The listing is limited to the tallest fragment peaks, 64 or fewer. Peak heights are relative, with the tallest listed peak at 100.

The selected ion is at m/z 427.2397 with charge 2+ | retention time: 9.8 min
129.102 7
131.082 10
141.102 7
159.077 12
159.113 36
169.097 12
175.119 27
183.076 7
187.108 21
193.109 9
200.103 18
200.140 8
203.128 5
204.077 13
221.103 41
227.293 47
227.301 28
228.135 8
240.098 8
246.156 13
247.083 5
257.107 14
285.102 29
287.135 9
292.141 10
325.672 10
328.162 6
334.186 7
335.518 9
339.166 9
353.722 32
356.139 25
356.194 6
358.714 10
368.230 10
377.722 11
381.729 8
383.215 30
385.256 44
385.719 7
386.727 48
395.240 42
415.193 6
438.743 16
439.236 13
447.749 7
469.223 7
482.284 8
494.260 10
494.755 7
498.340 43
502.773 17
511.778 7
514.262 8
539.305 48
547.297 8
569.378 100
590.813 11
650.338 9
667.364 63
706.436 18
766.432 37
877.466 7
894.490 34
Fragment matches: 175.119 is y1 +R, 385.256 is y3 +PL, 498.340 is y4 +I, 569.378 is y5 +A, 706.436 is y6 +H, 353.722 is y6++, 285.102 is b2 +M(+15.99)H, 356.139 is b3 +A, 469.223 is b4 +I, 368.230 is y3-NH3, 221.103 is b2-CH4SO, 292.141 is b3-CH4SO, 257.107 is a2, 395.240 is p-CH4SO++
Call: M(+15.99)HAIPLR
Estimated confidence: 0.99
Alternative assignments: none
Calculated monoisotopic mass: 852.4640 Da
Mass error: +1.0 ppm
Share of listed intensity explained: 37%
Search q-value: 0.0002
Species: Homo sapiens
Precursor neutral mass: 852.465 Da
Residues the ladder does not order: P5-L6

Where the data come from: The material is from Homo sapiens. Protease: trypsin. How were the spectra acquired? On Orbitrap Exploris 480, using HCD.